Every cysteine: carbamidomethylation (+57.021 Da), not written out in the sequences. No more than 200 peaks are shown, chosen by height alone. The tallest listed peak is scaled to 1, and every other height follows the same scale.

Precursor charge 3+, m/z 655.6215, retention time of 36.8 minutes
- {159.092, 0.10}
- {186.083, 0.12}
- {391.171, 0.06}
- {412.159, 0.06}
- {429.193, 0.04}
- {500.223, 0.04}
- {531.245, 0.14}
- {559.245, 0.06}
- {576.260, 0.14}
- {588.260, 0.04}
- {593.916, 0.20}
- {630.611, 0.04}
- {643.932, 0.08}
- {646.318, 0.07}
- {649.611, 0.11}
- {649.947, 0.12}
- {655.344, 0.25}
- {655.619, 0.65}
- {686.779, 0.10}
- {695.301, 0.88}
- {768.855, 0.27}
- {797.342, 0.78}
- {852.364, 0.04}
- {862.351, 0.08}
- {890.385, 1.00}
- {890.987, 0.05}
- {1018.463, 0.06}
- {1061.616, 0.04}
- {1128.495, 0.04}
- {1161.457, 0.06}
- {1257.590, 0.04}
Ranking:
1) GQWGFPNCRPCVCNGR, 90%
Mods: only the fixed ones
Calculated mass: 1963.8352 Da
Precursor error: +3.8 ppm
From protein: Laminin subunit beta-2 (Lamb2, Q61292)
Protein positions: 868-883
Organism: Mus musculus
Precursor neutral mass: 1963.843 Da
Fragment ions:
159.092 immonium W
412.159 b4-NH3
429.193 b4
576.260 b5
588.260 y5-NH3
649.611 p-H2O+++
649.947 p-H2O+++ 13C
655.619 p+++
686.779 y11-NH3++
695.301 y11++
797.342 y13++
862.351 y7
890.385 y14++
1018.463 y8
1161.457 y9-NH3

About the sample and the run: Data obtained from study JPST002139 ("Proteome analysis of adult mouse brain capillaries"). Taxon: Mus musculus. The study sets up a method to isolate brain capillaries from a single mouse brain for proteomic analysis of the blood-brain barrier. This deposit holds the adult mouse data: brain capillary fractions and whole brain lysates, later compared with neonatal capillary fractions. Sample details: time: adult. Enzymatic digestion was performed using trypsin. Recorded on TripleTOF 5600.